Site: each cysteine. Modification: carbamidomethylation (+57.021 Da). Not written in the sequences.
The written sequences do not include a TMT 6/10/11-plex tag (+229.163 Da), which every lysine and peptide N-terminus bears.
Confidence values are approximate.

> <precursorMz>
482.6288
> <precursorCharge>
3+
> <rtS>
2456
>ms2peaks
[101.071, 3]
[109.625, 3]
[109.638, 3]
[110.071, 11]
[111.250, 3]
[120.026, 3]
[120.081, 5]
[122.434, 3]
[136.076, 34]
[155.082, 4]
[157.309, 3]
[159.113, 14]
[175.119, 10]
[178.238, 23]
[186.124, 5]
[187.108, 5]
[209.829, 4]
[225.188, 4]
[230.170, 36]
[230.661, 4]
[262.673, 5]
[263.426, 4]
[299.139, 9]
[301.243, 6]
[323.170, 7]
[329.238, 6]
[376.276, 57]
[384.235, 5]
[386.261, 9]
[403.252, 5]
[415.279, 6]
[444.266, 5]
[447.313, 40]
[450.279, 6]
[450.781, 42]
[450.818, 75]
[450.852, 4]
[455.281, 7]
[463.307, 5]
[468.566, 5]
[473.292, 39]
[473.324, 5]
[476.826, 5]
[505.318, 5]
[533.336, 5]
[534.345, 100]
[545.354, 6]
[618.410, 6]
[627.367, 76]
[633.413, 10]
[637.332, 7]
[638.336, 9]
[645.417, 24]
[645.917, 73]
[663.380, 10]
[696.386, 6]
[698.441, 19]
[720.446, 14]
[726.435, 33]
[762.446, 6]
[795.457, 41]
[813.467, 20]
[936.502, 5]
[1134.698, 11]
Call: VGSPGVSVSAK (prob. 99%)
Mods: only the fixed ones
Monoisotopic mass: 1444.8655 Da
Precursor mass error: -0.7 ppm
Matched intensity: 52%
Protein: AHNAK nucleoprotein (AHNAK, A0ABI8ARF9)
Residues: 178-188
Protein's organism: Felis catus
Residues the ladder does not order: P4-G5
Peak identities: y1 = 376.276, y2 = 447.313, y3 = 534.345, y4 = 633.413, y5 = 720.446, b1 = 329.238, b2 = 386.261, b3 = 473.292, b5 = 627.367, b6 = 726.435, b7 = 813.467, b3-H2O = 455.281, b7-H2O = 795.457, a1 = 301.243, a6 = 698.441, int PG = 155.082, int VS-CO = 159.113, int VS = 187.108, whole tag = 230.170

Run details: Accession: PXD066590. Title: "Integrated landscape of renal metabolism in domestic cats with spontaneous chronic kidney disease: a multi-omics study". This sample is of Felis catus origin. Recorded for this sample: material: kidney medulla. enzyme=trypsin. Analysis was carried out on Orbitrap Fusion Lumos.